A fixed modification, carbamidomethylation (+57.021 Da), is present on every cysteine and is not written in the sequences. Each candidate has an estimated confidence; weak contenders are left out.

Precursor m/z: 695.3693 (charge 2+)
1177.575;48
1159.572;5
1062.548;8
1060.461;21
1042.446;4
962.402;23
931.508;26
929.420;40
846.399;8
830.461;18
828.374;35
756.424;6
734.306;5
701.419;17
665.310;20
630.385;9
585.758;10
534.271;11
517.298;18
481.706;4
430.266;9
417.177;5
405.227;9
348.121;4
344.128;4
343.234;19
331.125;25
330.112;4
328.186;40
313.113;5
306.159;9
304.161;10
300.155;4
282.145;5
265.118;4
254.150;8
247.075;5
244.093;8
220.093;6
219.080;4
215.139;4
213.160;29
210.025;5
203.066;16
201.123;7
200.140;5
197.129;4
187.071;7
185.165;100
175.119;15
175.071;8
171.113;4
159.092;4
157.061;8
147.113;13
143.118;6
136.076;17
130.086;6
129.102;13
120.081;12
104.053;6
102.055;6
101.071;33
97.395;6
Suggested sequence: LVDMTEAISSPVK, 0.99
Mods: none
Molecular formula: C60H104N14O21S
Error: +1.4 ppm
Explained intensity: 51%
Bonds covered: 10 of 12
Neutral mass: 1388.724 Da
Specificity: one end was not made by the enzyme
Order not fixed by the main ion series: L1-V2, P11-V12
Identified fragments: immonium E 102.055, immonium M 104.053, y1-H2O 129.102, y1-NH3 130.086, y1 147.113, internal SS-H2O 157.061, internal SS 175.071, a2 185.165, internal PV 197.129, internal IS 201.123, b2 213.160, internal DM-CO 219.080, internal DM 247.075, b3 328.186, internal DMT-H2O 330.112, y3 343.234, internal DMT 348.121, y4 430.266, y5 517.298, y6 630.385, y7 701.419, y8 830.461, y9 931.508, y10 1062.548, y11-H2O 1159.572, y11 1177.575

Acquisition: Species: Porites lobata. Sample conditions: material: coral fragment; extract: host S9 post-mitochondrial protein fraction, tryptic digest. The enzyme used for digestion was trypsin. Instrument: Q Exactive, HCD.